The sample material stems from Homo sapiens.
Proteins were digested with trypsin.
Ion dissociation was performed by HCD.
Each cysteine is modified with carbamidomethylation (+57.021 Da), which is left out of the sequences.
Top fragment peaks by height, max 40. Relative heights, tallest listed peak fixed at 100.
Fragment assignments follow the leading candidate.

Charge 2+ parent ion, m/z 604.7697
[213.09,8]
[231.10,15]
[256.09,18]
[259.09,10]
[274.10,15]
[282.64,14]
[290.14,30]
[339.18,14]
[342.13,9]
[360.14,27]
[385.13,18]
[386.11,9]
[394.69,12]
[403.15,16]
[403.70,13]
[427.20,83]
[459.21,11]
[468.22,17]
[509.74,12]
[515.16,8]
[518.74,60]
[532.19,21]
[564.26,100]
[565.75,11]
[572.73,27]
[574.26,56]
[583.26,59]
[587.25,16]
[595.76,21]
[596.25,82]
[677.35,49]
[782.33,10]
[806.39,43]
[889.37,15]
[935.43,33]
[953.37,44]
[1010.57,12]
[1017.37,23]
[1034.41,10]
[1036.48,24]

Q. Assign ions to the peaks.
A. y2 +DR 290.14; y3 +H 427.20; y4 +H 564.26; y4(2+) 282.64; y5 +L 677.35; y5(2+) 339.18; y6 +E 806.39; y6(2+) 403.70; y7 +E 935.43; y7(2+) 468.22; y8 +T 1036.48; y8(2+) 518.74; b2 +[+43.0058]-ET 274.10; b3 +E 403.15; b4 +E 532.19; b6 +LH 782.33; b8 +HD 1034.41; y6-H2O(2+) 394.69; y7-H2O(2+) 459.21; y8-H2O(2+) 509.74; b2-H2O 256.09; b3-H2O 385.13; precursor-H2O(2+) 595.76; precursor-NH3(2+) 596.25; int(TE-H2O) 213.09; int(TE) 231.10; int(EE) 259.09; int(TEE-H2O) 342.13; int(TEE) 360.14

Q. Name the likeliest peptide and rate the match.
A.
  [+43.0058]-ETEELHHDR (confidence 0.99)